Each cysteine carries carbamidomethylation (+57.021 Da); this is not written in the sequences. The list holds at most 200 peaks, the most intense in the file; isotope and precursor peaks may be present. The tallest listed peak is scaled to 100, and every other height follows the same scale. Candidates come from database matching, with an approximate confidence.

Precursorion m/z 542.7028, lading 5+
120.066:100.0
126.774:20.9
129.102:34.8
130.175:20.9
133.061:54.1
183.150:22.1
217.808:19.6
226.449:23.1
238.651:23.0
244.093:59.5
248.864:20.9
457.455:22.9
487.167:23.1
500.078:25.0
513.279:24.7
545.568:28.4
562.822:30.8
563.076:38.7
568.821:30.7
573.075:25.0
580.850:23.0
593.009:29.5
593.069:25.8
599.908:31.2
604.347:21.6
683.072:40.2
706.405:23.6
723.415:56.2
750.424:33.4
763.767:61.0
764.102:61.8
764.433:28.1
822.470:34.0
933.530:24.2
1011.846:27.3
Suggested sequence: DQLRPLVQLDKIDYKRLGHMAVT
Probability: 0.90
Next best: none
Chemical formula: C120H201N35O34S
Precursor mass error: -0.7 ppm
Matched intensity: 33%
Cleavages seen: 5 of 22
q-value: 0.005
Species: Trichoplusia ni
Observed mass: 2708.478 Da
Residues whose order the peaks leave open: D1-Q2, L3-R4, P5-L6, V7-H19, M20-V22
Peak labels: 120.066 is y1 +T, 244.093 is b2 +DQ, 513.279 is b4 +LR, 723.415 is b6 +PL, 763.767 is b19+++, 764.102 is b19+++ iso1, 764.433 is b19+++ iso2

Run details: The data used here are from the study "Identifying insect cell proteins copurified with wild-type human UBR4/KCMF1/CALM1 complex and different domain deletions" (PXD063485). Origin (species): Trichoplusia ni. The sample: strain: High Five cells; material: purified recombinant human UBR4/KCMF1/CALM1 complex with copurified insect proteins; extract: HisTrap affinity and size-exclusion purification. The proteins were cleaved with Asp-N. The instrument was Orbitrap Exploris 480, and the fragmentation method was HCD.